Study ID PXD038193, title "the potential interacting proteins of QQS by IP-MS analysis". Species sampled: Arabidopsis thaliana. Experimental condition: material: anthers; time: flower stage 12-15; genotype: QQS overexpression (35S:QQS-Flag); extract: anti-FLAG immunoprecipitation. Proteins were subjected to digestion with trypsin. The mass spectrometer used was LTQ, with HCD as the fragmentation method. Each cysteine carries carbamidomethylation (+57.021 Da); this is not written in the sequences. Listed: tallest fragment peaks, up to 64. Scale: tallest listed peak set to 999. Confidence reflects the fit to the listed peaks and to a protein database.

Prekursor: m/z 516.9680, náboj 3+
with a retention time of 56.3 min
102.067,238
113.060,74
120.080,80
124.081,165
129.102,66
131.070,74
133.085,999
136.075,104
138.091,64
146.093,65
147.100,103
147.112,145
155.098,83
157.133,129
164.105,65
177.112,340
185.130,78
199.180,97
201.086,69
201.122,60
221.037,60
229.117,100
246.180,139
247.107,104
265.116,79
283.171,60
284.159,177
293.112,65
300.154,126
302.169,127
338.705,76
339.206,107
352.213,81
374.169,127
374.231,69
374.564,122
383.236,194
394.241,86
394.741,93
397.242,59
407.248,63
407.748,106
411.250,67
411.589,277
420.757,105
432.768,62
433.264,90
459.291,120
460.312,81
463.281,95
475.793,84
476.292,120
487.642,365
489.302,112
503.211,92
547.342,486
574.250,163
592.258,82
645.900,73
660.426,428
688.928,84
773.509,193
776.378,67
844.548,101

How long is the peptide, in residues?
14 amino acid residues.

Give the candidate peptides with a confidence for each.
EYVEALALLSTLVK (99%)

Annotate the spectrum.
- y1-H2O, 129.102
- imm. Y, 136.075
- y1, 147.112
- y2, 246.180
- a2, 265.116
- internal-LST-H2O, 284.159
- b2, 293.112
- internal-VEA, 300.154
- internal-LST, 302.169
- b3-H2O, 374.169
- y4, 460.312
- b4-H2O, 503.211
- y5, 547.342
- b5-H2O, 574.250
- b5, 592.258
- y6, 660.426
- y7, 773.509
- b7, 776.378
- y8, 844.548

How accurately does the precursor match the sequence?
The calculated m/z equals 516.9676; accordingly, the error equals +0.7 ppm.

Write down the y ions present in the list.
y1, y2, y4, y5, y6, y7 and y8.